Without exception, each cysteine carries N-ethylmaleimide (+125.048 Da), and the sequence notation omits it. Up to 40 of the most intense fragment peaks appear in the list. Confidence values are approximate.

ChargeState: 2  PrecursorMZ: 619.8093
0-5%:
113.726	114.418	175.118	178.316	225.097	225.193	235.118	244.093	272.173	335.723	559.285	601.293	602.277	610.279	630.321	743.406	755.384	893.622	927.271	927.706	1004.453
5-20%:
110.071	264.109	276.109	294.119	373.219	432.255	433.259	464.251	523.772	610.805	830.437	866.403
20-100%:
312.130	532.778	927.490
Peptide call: SSHPSLAADTPR 99%
Mods: none
Intensity explained: 81%
Bonds covered: 9 of 11
Source protein: DASH complex subunit ASK1 (FGENESH: predicted gene_1.450, A0A0K3C4M6)
Position in protein: 137-148
Cleavage: one end was not made by the enzyme
Residues whose order the peaks leave open: A8-D9
Ion assignments: 110.07 immonium H, 175.12 y1, 225.10 internal SH, 235.12 internal HP, 272.17 y2, 294.12 b3-H2O, 312.13 b3, 373.22 y3, 464.25 y9²⁺, 523.77 y10-H2O²⁺, 532.78 y10²⁺, 559.29 y5, 610.81 precursor-H2O²⁺, 630.32 y6, 743.41 y7, 830.44 y8, 866.40 b9, 927.49 y9

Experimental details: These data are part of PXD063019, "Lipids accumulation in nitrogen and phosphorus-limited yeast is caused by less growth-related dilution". Species listed for the study: Yarrowia lipolytica and Rhodotorula toruloides. Sample conditions: strain: IFO0880; material: cells; method: label-free data-dependent acquisition, Orbitrap Fusion Lumos. The enzyme used for digestion was trypsin. The data were collected using HCD fragmentation.